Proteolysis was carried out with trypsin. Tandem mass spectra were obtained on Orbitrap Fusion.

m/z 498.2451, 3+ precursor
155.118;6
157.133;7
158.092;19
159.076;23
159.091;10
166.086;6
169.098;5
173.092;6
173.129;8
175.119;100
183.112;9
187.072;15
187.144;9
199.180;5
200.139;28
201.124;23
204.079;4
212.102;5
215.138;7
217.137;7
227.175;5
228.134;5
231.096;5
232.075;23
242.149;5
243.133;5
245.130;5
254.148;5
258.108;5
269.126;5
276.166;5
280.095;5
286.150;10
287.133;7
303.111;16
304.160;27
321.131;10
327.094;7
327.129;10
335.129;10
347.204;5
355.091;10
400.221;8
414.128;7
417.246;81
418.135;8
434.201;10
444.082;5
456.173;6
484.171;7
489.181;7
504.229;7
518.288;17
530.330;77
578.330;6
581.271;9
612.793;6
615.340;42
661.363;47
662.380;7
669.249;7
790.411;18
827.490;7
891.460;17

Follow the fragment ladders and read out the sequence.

Neutral precursor mass: 1491.713 Da, from m/z 498.2451 at charge 3+.

From a start of water plus a proton (19.018), the y ions read from the C-terminal end:
y1 175.119: +156.101 = R
y2 304.160: +129.041 = E
y3 417.246: +113.086 = L/I
y4 530.330: +113.084 = L/I
y5 661.363: +131.033 = M
y6 790.411: +129.048 = E
y7 891.460: +101.049 = T
From the last y ion up to MH+: 601.26 = a stretch that the mass alone does not identify

b-ion series, N-terminus onward, starting at 1.007 (a proton):
b(n) 187.072: +186.065 = a gap that could be W, or A + D, or E + G
b(n) 258.108: +71.036 = A
b(n) 418.135: +160.027 = C(+57.02)
b(n) 489.181: +71.046 = A

Joining the ladders at b 489.181 and y 891.460: 113.09 = L/I

Sequence with mass gaps: [186.065]AC[Carbamidomethyl]ALTEMLLER. L is written for L/I.

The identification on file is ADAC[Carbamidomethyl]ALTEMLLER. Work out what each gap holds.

The gap of 186.065 is AD, calculated 186.064.
Calculated mass 1491.706 Da; observed 1491.713 Da.

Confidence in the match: very likely
Explained peaks:
158.092 y1-NH3
159.076 a2
175.119 y1
187.072 b2
187.144 LT-CO internal
199.180 LL-CO internal
204.079 AC[Carbamidomethyl]-CO internal
215.138 LT internal
217.137 ML-CO internal
227.175 LL internal
231.096 TE internal
232.075 AC[Carbamidomethyl] internal
243.133 LE internal
245.130 ML internal
258.108 b3
286.150 y2-H2O
287.133 y2-NH3
303.111 AC[Carbamidomethyl]A internal
304.160 y2
400.221 y3-NH3
417.246 y3
418.135 b4
489.181 b5
530.330 y4
661.363 y5
790.411 y6
891.460 y7